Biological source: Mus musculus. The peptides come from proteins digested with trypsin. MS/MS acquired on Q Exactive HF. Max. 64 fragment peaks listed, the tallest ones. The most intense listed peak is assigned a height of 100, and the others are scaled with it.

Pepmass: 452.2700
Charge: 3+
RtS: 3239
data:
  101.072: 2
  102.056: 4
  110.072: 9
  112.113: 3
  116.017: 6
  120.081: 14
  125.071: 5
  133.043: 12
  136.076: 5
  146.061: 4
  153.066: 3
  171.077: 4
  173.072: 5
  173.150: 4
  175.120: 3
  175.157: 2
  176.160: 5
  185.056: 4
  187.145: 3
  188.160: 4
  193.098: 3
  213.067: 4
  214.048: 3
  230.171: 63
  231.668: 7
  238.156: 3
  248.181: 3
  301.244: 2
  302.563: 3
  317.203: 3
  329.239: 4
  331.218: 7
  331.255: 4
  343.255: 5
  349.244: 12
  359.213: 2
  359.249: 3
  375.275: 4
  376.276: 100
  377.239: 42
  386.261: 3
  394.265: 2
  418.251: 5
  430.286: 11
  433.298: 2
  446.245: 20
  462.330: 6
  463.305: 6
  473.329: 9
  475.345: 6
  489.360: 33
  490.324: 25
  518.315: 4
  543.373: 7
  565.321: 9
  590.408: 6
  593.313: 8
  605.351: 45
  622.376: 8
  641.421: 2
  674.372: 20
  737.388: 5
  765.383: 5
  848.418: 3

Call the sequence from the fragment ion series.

Converting the precursor at m/z 452.2700 (3+) to neutral mass gives 1353.788 Da.

y series, reading in from the C-terminus, initial value water plus a proton (19.018):
y1 376.276: +357.258 = K(+229.16)
y2 489.360: +113.084 = L/I
y3 590.408: +101.048 = T
Interval from the last y ion to the full peptide (MH+): 764.39 = unidentified residues

b ions: N-terminus first, starting mass one proton (1.007):
b1 377.239: +376.232 = F with the terminal +229.16
b2 490.324: +113.085 = L/I
b3 605.351: +115.027 = D
b4 765.383: +160.032 = C(+57.02)
Taking water and the last b ion from MH+ leaves 571.40 = unidentified residues

We match the spectrum to (tmt)-FIDC(cam)TLK(tmt), calculated mass 1353.773 Da. Note that the steps do not separate L from I.

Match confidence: 90%
Annotated peaks: {"120.081": "Imm-F", "133.043": "Imm-C(cam)", "230.171": "intact tag", "349.244": "a1", "359.249": "y1-17", "376.276": "y1", "377.239": "b1", "462.330": "a2", "489.360": "y2", "490.324": "b2", "590.408": "y3", "605.351": "b3", "737.388": "a4", "765.383": "b4", "848.418": "b5-18"}